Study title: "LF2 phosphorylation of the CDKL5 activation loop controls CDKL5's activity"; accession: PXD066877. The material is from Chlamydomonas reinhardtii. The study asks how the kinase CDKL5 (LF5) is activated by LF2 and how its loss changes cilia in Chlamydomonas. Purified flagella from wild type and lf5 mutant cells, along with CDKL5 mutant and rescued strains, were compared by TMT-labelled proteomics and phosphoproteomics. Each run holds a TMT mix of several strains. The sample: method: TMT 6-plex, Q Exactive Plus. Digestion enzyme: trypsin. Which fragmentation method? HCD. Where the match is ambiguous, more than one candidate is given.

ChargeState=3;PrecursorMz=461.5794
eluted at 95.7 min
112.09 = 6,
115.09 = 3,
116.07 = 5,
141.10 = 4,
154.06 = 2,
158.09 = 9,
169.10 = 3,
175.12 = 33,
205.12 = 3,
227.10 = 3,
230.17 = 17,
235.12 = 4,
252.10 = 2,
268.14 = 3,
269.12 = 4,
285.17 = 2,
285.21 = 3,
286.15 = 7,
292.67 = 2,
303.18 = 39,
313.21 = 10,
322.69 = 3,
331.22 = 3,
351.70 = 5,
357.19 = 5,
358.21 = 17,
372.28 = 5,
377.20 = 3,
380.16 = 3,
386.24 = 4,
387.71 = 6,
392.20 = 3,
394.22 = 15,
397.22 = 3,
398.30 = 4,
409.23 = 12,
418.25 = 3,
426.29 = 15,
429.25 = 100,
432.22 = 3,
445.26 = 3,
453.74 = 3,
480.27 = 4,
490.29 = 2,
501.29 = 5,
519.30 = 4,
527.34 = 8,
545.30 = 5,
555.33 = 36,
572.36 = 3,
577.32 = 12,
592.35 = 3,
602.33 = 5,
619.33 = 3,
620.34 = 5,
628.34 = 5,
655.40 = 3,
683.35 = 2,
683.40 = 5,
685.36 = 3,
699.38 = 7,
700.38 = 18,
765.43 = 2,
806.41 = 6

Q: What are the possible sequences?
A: [TMT6plex]-TSTTADPAPHR
Reliability: 99%

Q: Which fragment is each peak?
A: immonium R-17 at 112.09 | y1-17 at 158.09 | y1 at 175.12 | y3^2 at 205.12 | intact tag at 230.17 | b1 at 331.22 | y3-17 at 392.20 | y3 at 409.23 | b2 at 418.25 | y4 at 480.27 | b3-18 at 501.29 | b3 at 519.30 | y5 at 577.32 | a4 at 592.35 | b4-18 at 602.33 | b4 at 620.34 | b6 at 806.41

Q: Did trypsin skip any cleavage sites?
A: It has none.

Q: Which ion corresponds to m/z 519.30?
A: The ion b3 accounts for m/z 519.30: the first 3 residues (TST), charge 1+.